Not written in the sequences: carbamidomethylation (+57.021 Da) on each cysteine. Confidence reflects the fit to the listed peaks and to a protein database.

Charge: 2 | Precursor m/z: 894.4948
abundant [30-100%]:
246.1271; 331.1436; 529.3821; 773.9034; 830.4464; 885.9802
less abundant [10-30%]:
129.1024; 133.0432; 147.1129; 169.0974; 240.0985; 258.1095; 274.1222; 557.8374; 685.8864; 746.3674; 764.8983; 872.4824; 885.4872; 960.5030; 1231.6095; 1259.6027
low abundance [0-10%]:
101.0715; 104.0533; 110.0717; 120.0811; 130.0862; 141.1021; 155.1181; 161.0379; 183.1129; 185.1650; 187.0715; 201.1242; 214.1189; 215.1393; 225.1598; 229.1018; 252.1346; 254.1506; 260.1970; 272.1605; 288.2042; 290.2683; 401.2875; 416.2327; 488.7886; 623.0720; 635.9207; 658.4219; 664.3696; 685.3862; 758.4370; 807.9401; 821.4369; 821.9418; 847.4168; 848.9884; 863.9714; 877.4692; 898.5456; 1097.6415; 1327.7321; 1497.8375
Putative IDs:
1) CLGLTEAQTRELRLK [99%]
Mods: only the fixed ones; Calculated monoisotopic mass: 1786.9724 Da; Backbone bonds with an ion: 7 of 14; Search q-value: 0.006; From protein: Carbamoyl-phosphate synthase [ammonia], mitochondrial (Cps1, Q8C196); Taxon: Mus musculus
Peak annotations:
* 147.1129 = y1
* 260.1970 = y2
* 529.3821 = y4
* 658.4219 = y5
* 557.8374 = y9++
* 274.1222 = b2
* 331.1436 = b3
* 1259.6027 = b11
* 764.8983 = b13++
* 821.4369 = b14++
* 129.1024 = y1-H2O
* 130.0862 = y1-NH3
* 898.5456 = y7-NH3
* 1097.6415 = y9-NH3
* 1327.7321 = y11-NH3
* 664.3696 = y11-NH3++
* 1497.8375 = y13-NH3
* 133.0432 = a1
* 246.1271 = a2
* 1231.6095 = a11
* 885.4872 = precursor-H2O++
* 885.9802 = precursor-NH3++
* 215.1393 = internal-LT
* 254.1506 = internal-GLT-H2O
* 272.1605 = internal-GLT
* 101.0715 = Imm-Q
* 821.9418 = b14++ isotope

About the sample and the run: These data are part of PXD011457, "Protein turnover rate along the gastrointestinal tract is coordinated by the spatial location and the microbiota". The material is from Mus musculus. Enzyme: trypsin. The method of fragmentation was HCD.